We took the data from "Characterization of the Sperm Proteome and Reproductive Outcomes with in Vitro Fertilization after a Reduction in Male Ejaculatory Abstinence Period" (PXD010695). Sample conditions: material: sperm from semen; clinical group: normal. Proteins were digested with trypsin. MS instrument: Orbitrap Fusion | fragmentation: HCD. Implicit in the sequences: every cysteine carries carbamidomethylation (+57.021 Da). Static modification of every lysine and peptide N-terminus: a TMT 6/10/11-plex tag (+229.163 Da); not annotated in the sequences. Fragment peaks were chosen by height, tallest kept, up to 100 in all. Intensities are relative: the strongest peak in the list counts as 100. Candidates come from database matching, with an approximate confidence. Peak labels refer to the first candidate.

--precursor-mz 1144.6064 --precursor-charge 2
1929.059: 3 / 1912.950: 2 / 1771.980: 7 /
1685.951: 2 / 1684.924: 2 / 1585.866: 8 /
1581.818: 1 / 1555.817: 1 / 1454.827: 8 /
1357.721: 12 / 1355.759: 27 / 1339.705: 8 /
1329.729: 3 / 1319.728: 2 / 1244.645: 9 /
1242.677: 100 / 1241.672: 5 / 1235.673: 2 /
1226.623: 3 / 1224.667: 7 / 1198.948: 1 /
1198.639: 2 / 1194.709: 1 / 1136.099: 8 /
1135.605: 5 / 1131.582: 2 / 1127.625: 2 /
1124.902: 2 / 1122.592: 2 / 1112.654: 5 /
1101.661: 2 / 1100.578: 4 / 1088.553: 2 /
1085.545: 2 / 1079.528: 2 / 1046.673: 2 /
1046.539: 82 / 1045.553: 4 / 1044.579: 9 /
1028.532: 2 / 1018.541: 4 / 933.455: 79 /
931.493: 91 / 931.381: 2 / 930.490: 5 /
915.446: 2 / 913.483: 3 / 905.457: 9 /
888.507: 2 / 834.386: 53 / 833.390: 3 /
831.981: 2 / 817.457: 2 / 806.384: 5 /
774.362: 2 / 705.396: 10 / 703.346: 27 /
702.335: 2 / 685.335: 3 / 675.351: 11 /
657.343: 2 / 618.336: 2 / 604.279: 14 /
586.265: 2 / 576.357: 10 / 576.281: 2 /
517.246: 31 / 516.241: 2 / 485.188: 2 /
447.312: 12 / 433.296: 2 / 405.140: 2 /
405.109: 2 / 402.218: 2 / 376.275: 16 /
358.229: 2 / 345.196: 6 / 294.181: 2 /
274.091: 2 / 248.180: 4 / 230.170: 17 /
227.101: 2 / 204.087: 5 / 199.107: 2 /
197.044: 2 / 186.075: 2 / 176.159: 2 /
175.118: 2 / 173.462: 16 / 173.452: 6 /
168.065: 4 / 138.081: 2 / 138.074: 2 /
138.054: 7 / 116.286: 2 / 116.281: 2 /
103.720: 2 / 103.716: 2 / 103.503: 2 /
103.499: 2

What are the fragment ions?
y9 at 1242.68, y6 at 931.49, b8 at 1046.54, b7 at 933.46, b6 at 834.39, b3 at 517.25, y10 at 1355.76, b5 at 703.35, cleaved tag at 230.17, y1 at 376.28, b4 at 604.28, y2 at 447.31, b11 at 1357.72, a5 at 675.35, y4 at 705.40, y3 at 576.36, a7 at 905.46, y7 at 1044.58, b10 at 1244.65, y11 at 1454.83, b11-H2O at 1339.71, prec-NH3(2+) at 1136.10, y12 at 1585.87, y14 at 1771.98, y9-H2O at 1224.67, b1 at 345.20, prec-H2O(2+) at 1135.61, a8 at 1018.54, b10-H2O at 1226.62, y6-H2O at 913.48, b5-H2O at 685.34, a11 at 1329.73, b7-H2O at 915.45, b8-H2O at 1028.53, internal PEEE at 485.19, y8-H2O at 1127.63, y13 at 1684.92, b2 at 402.22, a4 at 576.28, b16 at 1912.95, internal PE at 227.10, b4-H2O at 586.27, internal PT at 199.11

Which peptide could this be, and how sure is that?
DGDSVMVLPTIPEEEAK, 99%

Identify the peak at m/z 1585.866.
The peak at m/z 1585.866 is y12: the last 12 residues (MVLPTIPEEEAK), charge 1+.

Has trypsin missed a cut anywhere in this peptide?
Zero missed sites.

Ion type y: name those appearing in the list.
y1, y2, y3, y4, y6, y7, y9, y10, y11, y12, y13 and y14.

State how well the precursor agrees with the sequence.
The error is -1.8 ppm relative to the theoretical m/z of 1144.6084.